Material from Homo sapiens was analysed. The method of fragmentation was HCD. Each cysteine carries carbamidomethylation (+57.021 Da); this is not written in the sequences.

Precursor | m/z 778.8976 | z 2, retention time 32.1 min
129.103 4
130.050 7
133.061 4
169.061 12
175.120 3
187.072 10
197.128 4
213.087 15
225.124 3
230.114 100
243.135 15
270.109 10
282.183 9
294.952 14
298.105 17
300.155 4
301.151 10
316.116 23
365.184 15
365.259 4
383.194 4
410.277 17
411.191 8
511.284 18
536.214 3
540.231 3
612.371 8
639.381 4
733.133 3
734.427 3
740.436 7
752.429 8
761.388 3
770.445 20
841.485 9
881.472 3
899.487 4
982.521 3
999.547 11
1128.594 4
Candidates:
1. EGELEGTTTKPLAPN (99%)
Calculated mass: 1555.7730 Da | Mass error: +4.9 ppm
Assignments: 133.06 y1; 169.06 b2-H2O; 187.07 b2; 213.09 y2-NH3; 225.12 internal EL-H2O; 230.11 y2; 243.14 internal EL; 282.18 internal PLA; 298.11 b3-H2O; 300.16 internal GEL; 301.15 y3; 316.12 b3; 410.28 internal KPLA; 411.19 b4-H2O; 511.28 y5; 540.23 b5-H2O; 639.38 y6; 740.44 y7; 841.49 y8; 982.52 y10-NH3; 999.55 y10; 1128.59 y11